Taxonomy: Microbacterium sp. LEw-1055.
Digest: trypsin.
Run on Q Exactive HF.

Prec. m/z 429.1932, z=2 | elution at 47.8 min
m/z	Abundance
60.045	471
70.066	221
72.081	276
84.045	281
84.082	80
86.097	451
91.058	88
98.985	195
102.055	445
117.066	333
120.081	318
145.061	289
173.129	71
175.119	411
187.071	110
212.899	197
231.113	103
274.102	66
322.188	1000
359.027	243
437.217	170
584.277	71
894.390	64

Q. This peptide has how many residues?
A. Residues: 7.

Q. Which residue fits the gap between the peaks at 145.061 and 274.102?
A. The spacing comes out at 129.041. That corresponds to glutamate (E), residue mass 129.043.

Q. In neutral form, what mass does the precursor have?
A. In daltons, 856.372, from (m/z − 1.00728) × 2.

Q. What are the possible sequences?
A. SGEFDFR
Estimated confidence: 99%

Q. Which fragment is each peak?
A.
ion	m/z
a1	60.045
E-H2O immonium	84.045
E immonium	102.055
a2	117.066
F immonium	120.081
b2	145.061
y1	175.119
GE internal	187.071
b3	274.102
y2	322.188
y3	437.217
y4	584.277

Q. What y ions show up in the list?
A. y1, y2, y3 and y4.

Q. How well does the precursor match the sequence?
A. Calculation gives m/z 429.1930, hence an error of +0.4 ppm.

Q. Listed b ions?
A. b2 and b3.

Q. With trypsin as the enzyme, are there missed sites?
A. Missed cleavages: none.